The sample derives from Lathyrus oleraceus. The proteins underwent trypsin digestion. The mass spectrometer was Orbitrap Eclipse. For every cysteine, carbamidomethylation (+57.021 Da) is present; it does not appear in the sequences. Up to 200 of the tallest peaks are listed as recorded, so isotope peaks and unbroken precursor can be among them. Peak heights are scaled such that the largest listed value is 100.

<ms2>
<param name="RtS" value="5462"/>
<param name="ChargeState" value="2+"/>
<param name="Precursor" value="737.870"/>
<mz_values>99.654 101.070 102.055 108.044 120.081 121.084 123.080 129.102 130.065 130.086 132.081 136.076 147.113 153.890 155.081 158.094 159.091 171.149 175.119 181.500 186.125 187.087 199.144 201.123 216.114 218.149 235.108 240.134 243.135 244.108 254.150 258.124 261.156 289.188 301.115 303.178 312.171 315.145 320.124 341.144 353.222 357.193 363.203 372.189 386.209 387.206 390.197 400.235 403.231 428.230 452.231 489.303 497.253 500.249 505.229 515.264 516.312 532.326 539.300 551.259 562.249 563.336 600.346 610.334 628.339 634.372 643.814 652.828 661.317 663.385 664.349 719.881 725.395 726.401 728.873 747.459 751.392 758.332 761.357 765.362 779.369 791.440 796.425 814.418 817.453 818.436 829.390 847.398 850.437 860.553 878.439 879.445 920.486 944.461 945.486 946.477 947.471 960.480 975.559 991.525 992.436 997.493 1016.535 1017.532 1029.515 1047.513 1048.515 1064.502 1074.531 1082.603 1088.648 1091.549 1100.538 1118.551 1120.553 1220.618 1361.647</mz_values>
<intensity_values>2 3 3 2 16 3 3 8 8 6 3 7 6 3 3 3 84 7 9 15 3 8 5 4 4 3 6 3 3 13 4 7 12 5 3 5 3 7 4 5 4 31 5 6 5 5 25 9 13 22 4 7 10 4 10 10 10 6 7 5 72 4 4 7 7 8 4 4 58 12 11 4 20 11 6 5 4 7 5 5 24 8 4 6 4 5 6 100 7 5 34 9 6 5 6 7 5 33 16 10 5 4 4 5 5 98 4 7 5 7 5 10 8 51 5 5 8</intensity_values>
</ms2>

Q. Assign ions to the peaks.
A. 147.113 y(1) +K, 261.156 y(3) +GG, 390.197 y(4) +E, 505.229 y(5) +D, 562.249 y(6) +G, 661.317 y(7) +V, 847.398 y(8) +W, 960.480 y(9) +L, 1047.513 y(10) +S, 1118.551 y(11) +A, 1361.647 y(13) +GW, 357.193 b(3) +LGW, 428.230 b(4) +A, 515.264 b(5) +S, 129.102 y(1)-H2O, 130.086 y(1)-NH3, 186.125 y(2)-H2O, 372.189 y(4)-H2O, 829.390 y(8)-H2O, 1100.538 y(11)-H2O, 643.814 y(12)-H2O^2, 497.253 b(5)-H2O, 610.334 b(6)-H2O, 400.235 a(4), 728.873 precursor-H2O^2, 201.123 internal-SL, 216.114 internal-GW-CO, 244.108 internal-GW, 258.124 internal-WA, 315.145 internal-GWA, 387.206 internal-SLW, 102.055 imm E, 159.091 imm W, 1048.515 y(10) 13C

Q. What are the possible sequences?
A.
#1 LGWASLWVGDEGGK | 0.99